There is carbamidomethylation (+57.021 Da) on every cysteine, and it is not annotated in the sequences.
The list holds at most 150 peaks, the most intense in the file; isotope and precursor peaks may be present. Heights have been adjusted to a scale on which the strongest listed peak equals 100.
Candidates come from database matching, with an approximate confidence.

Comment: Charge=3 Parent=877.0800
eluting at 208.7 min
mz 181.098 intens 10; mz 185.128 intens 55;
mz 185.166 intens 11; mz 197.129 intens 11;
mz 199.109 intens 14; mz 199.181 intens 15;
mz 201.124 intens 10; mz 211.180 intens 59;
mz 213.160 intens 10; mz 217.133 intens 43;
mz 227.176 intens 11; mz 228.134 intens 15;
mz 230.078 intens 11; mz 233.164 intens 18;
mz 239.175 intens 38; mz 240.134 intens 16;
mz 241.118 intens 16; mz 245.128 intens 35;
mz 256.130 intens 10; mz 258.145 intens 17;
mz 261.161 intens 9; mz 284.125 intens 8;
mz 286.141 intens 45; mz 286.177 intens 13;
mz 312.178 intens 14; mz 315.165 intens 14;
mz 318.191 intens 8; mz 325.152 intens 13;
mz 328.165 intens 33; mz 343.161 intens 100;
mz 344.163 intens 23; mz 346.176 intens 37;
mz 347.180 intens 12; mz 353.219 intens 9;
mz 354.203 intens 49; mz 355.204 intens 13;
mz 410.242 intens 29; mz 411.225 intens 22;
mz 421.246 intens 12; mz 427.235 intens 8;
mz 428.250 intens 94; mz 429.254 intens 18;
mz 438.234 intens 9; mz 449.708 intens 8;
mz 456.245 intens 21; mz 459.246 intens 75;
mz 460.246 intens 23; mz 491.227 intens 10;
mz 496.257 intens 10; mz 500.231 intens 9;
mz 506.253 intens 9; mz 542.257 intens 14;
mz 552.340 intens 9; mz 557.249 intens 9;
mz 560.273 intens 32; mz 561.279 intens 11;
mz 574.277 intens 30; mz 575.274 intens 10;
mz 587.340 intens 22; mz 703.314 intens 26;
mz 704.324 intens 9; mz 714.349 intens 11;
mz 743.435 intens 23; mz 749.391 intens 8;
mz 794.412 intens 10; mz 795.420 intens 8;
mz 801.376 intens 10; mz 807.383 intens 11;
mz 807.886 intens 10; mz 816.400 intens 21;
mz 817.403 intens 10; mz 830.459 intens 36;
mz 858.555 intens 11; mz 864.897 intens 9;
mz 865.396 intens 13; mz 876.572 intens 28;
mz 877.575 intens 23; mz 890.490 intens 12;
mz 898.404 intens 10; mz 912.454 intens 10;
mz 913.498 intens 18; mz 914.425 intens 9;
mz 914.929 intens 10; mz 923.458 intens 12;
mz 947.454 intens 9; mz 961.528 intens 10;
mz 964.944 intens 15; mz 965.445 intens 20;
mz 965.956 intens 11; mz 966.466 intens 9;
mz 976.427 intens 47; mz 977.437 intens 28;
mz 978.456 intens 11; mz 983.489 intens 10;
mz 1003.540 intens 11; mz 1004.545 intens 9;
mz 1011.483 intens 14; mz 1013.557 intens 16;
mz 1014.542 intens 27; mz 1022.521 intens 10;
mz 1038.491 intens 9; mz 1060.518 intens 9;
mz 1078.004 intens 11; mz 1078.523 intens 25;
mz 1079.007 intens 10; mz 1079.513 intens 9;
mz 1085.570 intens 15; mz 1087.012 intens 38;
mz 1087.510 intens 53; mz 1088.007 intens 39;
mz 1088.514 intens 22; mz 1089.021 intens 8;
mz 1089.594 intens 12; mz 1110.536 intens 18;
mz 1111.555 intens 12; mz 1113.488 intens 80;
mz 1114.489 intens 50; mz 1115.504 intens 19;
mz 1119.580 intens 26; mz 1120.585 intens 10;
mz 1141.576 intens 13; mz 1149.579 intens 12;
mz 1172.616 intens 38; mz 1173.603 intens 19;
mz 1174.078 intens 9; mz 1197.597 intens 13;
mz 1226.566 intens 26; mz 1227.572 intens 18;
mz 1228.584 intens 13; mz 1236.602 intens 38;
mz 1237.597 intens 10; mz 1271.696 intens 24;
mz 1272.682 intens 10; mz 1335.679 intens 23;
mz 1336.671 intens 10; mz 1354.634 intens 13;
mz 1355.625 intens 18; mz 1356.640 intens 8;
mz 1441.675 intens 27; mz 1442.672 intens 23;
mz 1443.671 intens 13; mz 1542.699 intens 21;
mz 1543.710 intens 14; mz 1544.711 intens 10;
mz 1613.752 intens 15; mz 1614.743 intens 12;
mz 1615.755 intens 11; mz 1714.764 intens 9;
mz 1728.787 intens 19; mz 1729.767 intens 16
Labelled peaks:
- a3, 258.145
- b3, 286.141
- y2, 312.178
- a4, 315.165
- b4-H2O, 325.152
- int PFT-H2O, 328.165
- b4, 343.161
- b4 M+1, 344.163
- int PFT, 346.176
- int PFT M+1, 347.180
- a5, 428.250
- a5 M+1, 429.254
- b5-H2O, 438.234
- b5, 456.245
- y3, 459.246
- y3 M+1, 460.246
- y8^2, 557.249
- int PFTVD, 560.273
- int PFTVD M+1, 561.279
- y4, 574.277
- y5, 703.314
- y13^2, 807.383
- y13^2 M+1, 807.886
- y6, 816.400
- y6 M+1, 817.403
- y14^2, 864.897
- y14^2 M+1, 865.396
- y15^2, 914.425
- y15^2 M+1, 914.929
- y16^2, 964.944
- y16^2 M+1, 965.445
- y7, 976.427
- y7 M+1, 977.437
- y17^2, 1038.491
- y18-H2O^2, 1078.004
- y18^2, 1087.012
- y18^2 M+1, 1087.510
- y18^2 M+2, 1088.007
- y18^2 M+3, 1088.514
- y8, 1113.488
- y8 M+1, 1114.489
- y9, 1226.566
- y9 M+1, 1227.572
- y9 M+2, 1228.584
- y10, 1354.634
- y11, 1441.675
- y11 M+1, 1442.672
- y11 M+2, 1443.671
- y12, 1542.699
- y12 M+1, 1543.710
- y12 M+2, 1544.711
- y13, 1613.752
- y13 M+1, 1614.743
- y13 M+2, 1615.755
- y14, 1728.787
Peptide matches:
1. GLDGIPFTVDATSQIHCIEDFHR at M+1, probability 90%
Elemental formula: C115H174N32O37S
Monoisotopic mass: 2627.2438 Da
From protein: Thyroid receptor-interacting protein 6 (TRIP6, Q15654)
Protein's organism: Homo sapiens
Order taken from the database: G1-D3, H22-R23

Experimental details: The analysed material came from Homo sapiens. Recorded for this sample: material: eutopic endometrial stromal cells; method: SILAC spike-in standard, Q Exactive LC-MS/MS. Protease for the digest: trypsin. Precursor fragmentation: HCD.